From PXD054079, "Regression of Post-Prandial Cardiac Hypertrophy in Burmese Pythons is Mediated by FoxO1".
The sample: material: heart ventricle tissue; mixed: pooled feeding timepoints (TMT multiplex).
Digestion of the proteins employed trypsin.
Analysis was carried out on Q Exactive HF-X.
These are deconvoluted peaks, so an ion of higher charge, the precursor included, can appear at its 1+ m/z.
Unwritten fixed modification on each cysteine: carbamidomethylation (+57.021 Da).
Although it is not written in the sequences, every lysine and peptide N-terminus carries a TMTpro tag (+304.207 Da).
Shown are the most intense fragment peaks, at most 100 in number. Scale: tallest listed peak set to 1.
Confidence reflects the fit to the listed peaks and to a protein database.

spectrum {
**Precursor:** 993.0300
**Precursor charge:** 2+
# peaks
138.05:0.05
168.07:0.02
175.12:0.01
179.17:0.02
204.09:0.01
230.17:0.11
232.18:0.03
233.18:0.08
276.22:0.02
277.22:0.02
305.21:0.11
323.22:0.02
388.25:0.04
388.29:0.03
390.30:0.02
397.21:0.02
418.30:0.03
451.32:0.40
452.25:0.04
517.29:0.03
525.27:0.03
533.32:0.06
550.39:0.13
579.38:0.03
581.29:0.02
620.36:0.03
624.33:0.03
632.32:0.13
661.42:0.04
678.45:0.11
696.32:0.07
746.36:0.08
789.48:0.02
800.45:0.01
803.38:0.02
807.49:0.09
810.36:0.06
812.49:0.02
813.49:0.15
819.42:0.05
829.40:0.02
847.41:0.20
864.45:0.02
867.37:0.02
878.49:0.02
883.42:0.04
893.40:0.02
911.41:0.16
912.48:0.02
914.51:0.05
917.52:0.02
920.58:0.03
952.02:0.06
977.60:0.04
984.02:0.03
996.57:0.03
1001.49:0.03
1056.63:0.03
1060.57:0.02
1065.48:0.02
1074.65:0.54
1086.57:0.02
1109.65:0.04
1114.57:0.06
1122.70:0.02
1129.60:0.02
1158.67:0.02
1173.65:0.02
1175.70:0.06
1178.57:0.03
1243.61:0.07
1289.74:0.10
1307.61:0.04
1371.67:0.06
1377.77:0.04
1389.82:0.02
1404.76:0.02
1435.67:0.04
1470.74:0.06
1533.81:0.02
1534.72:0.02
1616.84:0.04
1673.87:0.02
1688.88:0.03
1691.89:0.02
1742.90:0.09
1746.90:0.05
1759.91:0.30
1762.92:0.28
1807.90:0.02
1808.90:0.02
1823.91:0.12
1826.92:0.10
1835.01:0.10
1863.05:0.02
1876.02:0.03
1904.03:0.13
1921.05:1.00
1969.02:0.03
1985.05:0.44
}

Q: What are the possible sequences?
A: M[Oxidation]EDNTPGLEQVK [very high]

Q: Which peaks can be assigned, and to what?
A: 451.32 = y1+, 550.39 = y2+, 678.45 = y3+, 807.49 = y4+, 920.58 = y5+, 977.60 = y6+, 1074.65 = y7+, 1175.70 = y8+, 1289.74 = y9+, 1404.76 = y10+, 1533.81 = y11+, 452.25 = b1+, 581.29 = b2+, 696.32 = b3+, 810.36 = b4+, 911.41 = b5+, 1065.48 = b7+, 1178.57 = b8+, 1307.61 = b9+, 1435.67 = b10+, 661.42 = y3-NH3+, 789.48 = y4-H2O+, 1056.63 = y7-H2O+, 1158.67 = y8-NH3+, 517.29 = b2-CH4SO+, 632.32 = b3-CH4SO+, 746.36 = b4-CH4SO+, 847.41 = b5-CH4SO+, 893.40 = b5-H2O+, 1001.49 = b7-CH4SO+, 1114.57 = b8-CH4SO+, 1243.61 = b9-CH4SO+, 1371.67 = b10-CH4SO+, 1470.74 = b11-CH4SO+, 883.42 = a5+, 984.02 = precursor-H2O++, 1985.05 = precursor+, 397.21 = int PGLE, 525.27 = int PGLEQ, 624.33 = int PGLEQV, 305.21 = whole tag

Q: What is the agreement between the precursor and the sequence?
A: Calculated m/z 993.0289 implies an error of +1.1 ppm.

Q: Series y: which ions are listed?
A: y1, y2, y3, y4, y5, y6, y7, y8, y9, y10 and y11.

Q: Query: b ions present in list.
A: b1, b2, b3, b4, b5, b7, b8, b9 and b10.